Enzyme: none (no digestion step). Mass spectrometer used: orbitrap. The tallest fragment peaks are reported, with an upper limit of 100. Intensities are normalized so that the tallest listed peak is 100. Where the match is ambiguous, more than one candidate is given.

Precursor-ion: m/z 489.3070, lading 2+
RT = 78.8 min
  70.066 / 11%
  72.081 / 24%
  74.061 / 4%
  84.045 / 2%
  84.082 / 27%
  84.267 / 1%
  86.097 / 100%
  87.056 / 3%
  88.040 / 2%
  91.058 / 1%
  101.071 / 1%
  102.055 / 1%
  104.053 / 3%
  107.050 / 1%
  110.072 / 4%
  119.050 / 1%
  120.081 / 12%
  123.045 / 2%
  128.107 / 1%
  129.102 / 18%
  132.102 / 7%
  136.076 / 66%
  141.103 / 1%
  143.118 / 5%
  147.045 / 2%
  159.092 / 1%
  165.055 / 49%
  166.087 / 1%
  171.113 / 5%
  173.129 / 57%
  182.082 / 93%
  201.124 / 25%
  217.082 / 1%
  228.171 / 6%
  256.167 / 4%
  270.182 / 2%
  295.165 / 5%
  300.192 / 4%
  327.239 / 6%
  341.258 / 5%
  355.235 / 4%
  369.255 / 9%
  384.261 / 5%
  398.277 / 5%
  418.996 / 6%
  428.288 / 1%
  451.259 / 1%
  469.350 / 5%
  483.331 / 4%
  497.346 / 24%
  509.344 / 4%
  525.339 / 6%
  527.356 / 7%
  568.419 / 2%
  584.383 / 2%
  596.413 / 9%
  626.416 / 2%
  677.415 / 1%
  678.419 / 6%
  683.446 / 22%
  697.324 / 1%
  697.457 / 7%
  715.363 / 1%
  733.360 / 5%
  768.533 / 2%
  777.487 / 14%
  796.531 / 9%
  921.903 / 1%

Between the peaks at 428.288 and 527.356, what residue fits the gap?
Here the gap is 99.068, a match for valine (V) with its residue mass of 99.068.

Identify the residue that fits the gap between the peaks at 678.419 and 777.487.
Between the peaks lies a gap of 99.068, matching valine (V), for which the residue mass is 99.068.

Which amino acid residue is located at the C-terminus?
The residue is tyrosine (Y).

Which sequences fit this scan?
SLVKVVGLY 0.99

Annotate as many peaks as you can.
- 72.08: immonium V
- 84.08: immonium K-17
- 86.10: immonium L/I
- 136.08: immonium Y
- 143.12: int. GL-28
- 171.11: int. GL
- 173.13: a2
- 182.08: y1
- 201.12: b2
- 228.17: int. VK
- 256.17: int. VVG
- 270.18: int. VGL
- 295.17: y2
- 300.19: b3
- 327.24: int. VKV
- 341.26: int. LVK
- 384.26: int. KVVG
- 428.29: b4
- 451.26: y4
- 509.34: b5-18
- 527.36: b5
- 678.42: y6
- 683.45: b7
- 768.53: a8
- 777.49: y7
- 796.53: b8

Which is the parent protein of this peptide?
Antigen peptide transporter 2 (TAP2, Q03519), residues 274 to 282.